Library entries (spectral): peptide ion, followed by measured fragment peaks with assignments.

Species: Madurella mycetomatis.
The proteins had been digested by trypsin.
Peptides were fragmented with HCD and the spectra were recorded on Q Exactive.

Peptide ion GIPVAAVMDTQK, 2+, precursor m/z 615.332
143.118 43 "a2+"
147.113 19 "y1+"
158.093 16
159.091 30
169.133 100
171.112 23 "b2+"
173.128 11
175.119 24
185.127 24
197.128 72
199.180 15
203.103 18
203.121 12
213.088 14
226.119 15
227.102 12
227.176 13
230.113 42
242.149 32 "int VAA"
249.090 14
249.122 15
258.145 18 "y2-NH3+"
268.165 36 "b3+"
281.071 17
298.212 12
318.147 13
339.202 17 "int PVAA"
355.233 14
376.220 25 "y3+"
412.184 19
483.262 12
491.250 13 "y4+"
622.283 50 "y5+"
633.084 14
638.325 25
721.352 17 "y6+"
792.388 25 "y7+"
863.429 95 "y8+"
965.551 15
1192.964 15
Estimated probability: 99%

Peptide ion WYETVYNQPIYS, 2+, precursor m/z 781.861
159.092 39 "immonium W"
170.060 10
183.149 100 "int PI-CO"
211.144 53 "int PI"
213.086 10
226.082 9
243.109 24 "int NQ"
250.121 10
251.103 9 "y2-H2O+"
252.085 9
260.106 14
269.113 59 "y2+"
277.132 10
278.113 34 "int YN"
293.113 14 "int YE"
295.140 9
305.128 29
312.156 12
322.154 60 "a2+"
333.123 15
350.149 39 "b2+"
374.208 16 "int PIY"
376.151 27 "int YET-H2O"
389.144 19
394.160 13 "int YET"
406.171 21 "int YNQ"
475.218 15
479.191 19 "b3+"
479.250 17 "y4+"
545.203 14
562.228 25 "b4-H2O+"
563.222 10
580.239 10 "b4+"
589.284 10
651.314 11 "a5+"
661.298 29 "b5-H2O+"
679.308 17 "b5+"
842.362 9 "b6+"
1067.453 9 "b8-NH3+"
1084.461 13
Estimated probability: 99%

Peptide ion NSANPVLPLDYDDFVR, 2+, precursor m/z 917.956
147.101 31
169.133 18 "int PV-CO"
174.088 9 "a2+"
175.119 18 "y1+"
183.149 6 "int LP-CO"
184.072 7 "b2-H2O+"
197.128 16 "int PV"
202.083 30 "b2+"
203.127 6
211.144 8 "int LP"
212.102 5 "int NP"
213.088 5
255.110 6 "b3-H2O+"
256.092 6 "b3-NH3+"
266.114 8
270.181 6
273.119 18 "b3+"
284.122 8
294.144 7
310.211 7 "int PVL"
311.172 7 "int NPV"
326.171 9 "int PLD"
349.153 6
367.161 19
369.154 7 "b4-H2O+"
385.172 24
421.256 34 "y3+"
467.186 6 "b5-NH3+"
484.241 23
536.282 26 "y4+"
541.260 7
559.272 20
566.266 8
604.264 11 "int PLDYD"
719.280 8
814.374 52 "y6+"
1139.536 100 "y9+"
1252.621 24 "y10+"
1351.683 11 "y11+"
1448.743 45 "y12+"
Estimated probability: 99%

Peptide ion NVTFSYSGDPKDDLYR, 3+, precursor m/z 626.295
141.102 19
169.097 10
175.119 23 "y1+"
186.124 49 "a2+"
201.123 7 "int VT"
214.119 13 "b2+"
221.129 31 "int TF-CO"
223.108 29 "int SY-CO"
226.155 9 "int PK"
235.107 11 "int FS"
249.122 12 "int TF"
249.159 14
251.102 9 "int SY"
263.100 6
318.144 6 "int TFS-H2O"
336.155 6 "int TFS"
364.109 9
382.119 17
449.200 7
451.267 24 "y3+"
453.739 21 "y7++"
477.194 6
541.298 8
566.292 21 "y4+"
647.323 11
681.318 20 "y5+"
718.407 11
732.349 6
746.392 7
809.413 13 "y6+"
875.425 7
889.444 11 "y7-NH3+"
906.466 100 "y7+"
935.421 7
976.486 12
1078.511 6 "y9+"
1165.559 11 "y10+"
1166.540 8
1415.639 8 "y12+"
1416.668 7
Estimated probability: 99%